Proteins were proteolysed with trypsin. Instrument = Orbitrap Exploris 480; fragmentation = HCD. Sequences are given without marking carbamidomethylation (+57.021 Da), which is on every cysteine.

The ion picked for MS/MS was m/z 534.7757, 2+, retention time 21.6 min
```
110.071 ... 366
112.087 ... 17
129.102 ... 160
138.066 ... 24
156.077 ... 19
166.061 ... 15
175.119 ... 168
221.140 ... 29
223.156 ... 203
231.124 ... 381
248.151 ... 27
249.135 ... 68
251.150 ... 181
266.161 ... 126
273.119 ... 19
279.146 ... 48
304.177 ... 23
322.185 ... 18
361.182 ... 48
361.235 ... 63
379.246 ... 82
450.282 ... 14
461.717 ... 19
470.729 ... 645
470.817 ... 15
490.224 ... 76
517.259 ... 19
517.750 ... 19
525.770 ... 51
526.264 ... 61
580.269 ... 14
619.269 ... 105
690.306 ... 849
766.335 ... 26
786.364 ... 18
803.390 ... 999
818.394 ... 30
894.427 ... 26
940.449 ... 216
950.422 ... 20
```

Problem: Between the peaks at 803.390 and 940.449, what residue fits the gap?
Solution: The gap amounts to 137.059; the matching residue is histidine (H) at residue mass 137.059.

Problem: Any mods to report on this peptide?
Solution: None to report.

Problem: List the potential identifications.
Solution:
1. KHIAEEADR: 99%

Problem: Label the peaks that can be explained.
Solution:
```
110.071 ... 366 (H immonium)
112.087 ... 17 (R-NH3 immonium)
129.102 ... 160 (?)
138.066 ... 24 (?)
156.077 ... 19 (?)
166.061 ... 15 (?)
175.119 ... 168 (y1)
221.140 ... 29 (?)
223.156 ... 203 (int HI-CO)
231.124 ... 381 (?)
248.151 ... 27 (b2-H2O)
249.135 ... 68 (b2-NH3)
251.150 ... 181 (int HI)
266.161 ... 126 (b2)
273.119 ... 19 (y2-NH3)
279.146 ... 48 (?)
304.177 ... 23 (?)
322.185 ... 18 (int HIA)
361.182 ... 48 (y3)
361.235 ... 63 (b3-H2O)
379.246 ... 82 (b3)
450.282 ... 14 (b4)
461.717 ... 19 (?)
470.729 ... 645 (y8^2+)
470.817 ... 15 (?)
490.224 ... 76 (y4)
517.259 ... 19 (?)
517.750 ... 19 (?)
525.770 ... 51 (precursor-H2O^2+)
526.264 ... 61 (precursor-NH3^2+)
580.269 ... 14 (?)
619.269 ... 105 (y5)
690.306 ... 849 (y6)
766.335 ... 26 (?)
786.364 ... 18 (y7-NH3)
803.390 ... 999 (y7)
818.394 ... 30 (?)
894.427 ... 26 (b8)
940.449 ... 216 (y8)
950.422 ... 20 (?)
```